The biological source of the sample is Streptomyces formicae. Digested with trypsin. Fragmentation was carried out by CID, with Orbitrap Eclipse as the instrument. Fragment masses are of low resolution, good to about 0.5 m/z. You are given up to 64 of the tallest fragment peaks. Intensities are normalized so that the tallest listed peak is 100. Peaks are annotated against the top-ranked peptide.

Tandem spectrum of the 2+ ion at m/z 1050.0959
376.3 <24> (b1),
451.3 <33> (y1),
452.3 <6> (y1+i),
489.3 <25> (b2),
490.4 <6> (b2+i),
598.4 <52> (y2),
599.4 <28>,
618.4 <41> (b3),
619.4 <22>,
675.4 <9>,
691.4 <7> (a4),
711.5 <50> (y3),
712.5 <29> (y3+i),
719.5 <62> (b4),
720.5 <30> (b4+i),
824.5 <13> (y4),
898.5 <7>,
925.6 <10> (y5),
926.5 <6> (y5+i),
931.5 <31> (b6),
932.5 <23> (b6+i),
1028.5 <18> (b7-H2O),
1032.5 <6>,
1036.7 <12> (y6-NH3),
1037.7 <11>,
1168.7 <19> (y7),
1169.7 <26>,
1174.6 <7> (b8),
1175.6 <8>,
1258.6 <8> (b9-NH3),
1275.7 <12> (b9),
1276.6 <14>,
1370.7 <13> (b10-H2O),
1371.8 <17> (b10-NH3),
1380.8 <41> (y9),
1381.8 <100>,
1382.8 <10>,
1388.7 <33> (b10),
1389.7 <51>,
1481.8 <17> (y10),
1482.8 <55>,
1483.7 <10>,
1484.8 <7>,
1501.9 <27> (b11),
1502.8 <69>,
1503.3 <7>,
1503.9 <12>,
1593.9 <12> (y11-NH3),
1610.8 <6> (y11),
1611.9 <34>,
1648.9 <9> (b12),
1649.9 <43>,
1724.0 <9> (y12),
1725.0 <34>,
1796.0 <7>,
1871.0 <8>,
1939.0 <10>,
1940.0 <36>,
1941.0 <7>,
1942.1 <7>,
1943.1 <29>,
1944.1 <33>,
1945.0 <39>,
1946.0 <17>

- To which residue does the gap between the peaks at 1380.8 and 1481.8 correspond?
  Here the gap is 101.0, a match for threonine (T) with its residue mass of 101.0.

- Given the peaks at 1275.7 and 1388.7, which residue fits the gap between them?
  Taking the difference yields 113.0, in agreement with leucine or isoleucine (L/I), residue mass 113.1.

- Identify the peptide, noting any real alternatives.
  (+304.21)-AIETPDDQTIIFK(+304.21) (confidence 0.99)

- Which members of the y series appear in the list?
  y1, y2, y3, y4, y5, y7, y9, y10, y11 and y12.